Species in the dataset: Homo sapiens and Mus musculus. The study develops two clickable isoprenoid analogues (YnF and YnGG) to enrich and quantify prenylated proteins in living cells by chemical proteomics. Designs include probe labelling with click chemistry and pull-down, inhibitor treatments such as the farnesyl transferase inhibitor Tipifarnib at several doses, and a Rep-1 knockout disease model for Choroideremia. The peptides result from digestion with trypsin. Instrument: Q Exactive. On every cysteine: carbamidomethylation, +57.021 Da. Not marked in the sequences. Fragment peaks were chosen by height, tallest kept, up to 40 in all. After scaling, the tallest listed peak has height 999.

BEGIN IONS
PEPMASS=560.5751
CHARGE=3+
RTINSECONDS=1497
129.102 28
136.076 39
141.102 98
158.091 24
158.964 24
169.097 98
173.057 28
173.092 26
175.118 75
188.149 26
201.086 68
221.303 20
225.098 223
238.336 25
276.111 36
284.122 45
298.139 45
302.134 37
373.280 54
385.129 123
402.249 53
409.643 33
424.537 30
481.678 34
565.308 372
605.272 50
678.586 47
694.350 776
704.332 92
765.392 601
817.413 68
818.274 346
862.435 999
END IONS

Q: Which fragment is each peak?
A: immonium Y 136.076; internal-PA-CO 141.102; y1-NH3 158.091; internal-PA 169.097; internal-GD 173.057; internal-AE-CO 173.092; y1 175.118; internal-AE 201.086; b2 225.098; internal-DPA 284.122; internal-PAE 298.139; b3 385.129; y3 402.249; b8^2+ 409.643; y4 565.308; y5 694.350; y6 765.392; b8 818.274; y7 862.435

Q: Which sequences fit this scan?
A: SHCSSSGDPAEYNLR, very high, 99%

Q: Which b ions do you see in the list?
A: b2, b3 and b8.